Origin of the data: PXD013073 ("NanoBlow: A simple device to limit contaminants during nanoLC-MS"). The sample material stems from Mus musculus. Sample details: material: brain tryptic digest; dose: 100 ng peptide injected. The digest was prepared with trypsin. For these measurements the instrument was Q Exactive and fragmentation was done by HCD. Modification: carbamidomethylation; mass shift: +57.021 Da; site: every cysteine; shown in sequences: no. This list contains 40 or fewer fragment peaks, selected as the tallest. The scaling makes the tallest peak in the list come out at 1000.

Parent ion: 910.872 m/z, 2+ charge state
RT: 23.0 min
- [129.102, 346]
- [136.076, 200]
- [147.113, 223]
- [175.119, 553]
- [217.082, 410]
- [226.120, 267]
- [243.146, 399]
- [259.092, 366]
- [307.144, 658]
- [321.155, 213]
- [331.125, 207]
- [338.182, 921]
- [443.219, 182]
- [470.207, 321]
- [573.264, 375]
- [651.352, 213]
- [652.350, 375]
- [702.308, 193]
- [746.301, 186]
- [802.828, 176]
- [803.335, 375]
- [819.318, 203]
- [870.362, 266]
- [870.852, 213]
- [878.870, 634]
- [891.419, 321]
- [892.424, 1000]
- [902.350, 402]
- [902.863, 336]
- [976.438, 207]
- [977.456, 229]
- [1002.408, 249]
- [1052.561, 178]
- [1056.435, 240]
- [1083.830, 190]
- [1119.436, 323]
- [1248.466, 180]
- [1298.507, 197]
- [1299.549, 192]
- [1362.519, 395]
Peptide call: SENKNEGQDAMM[+15.9949]YCK, 50% or SENKNEGQDAM[+15.9949]MYCK, 50%
From protein: Neuroplastin (Nptn, P97300)
Location: 245-259
Taxon: Mus musculus
Precursor neutral mass: 1819.729 Da
Peak annotations, assuming the first: 129.102 y1-H2O | 136.076 Imm-Y | 147.113 y1 | 217.082 b2 | 307.144 y2 | 331.125 b3 | 470.207 y3 | 573.264 b5 | 702.308 b6 | 802.828 y13++ | 819.318 y6 | 870.362 b8-NH3 | 878.870 p-CH4SO++ | 902.350 p-NH3++ | 1002.408 b9 | 1056.435 b10-NH3 | 1119.436 y9 | 1248.466 y10 | 1298.507 y11-CH4SO | 1362.519 y11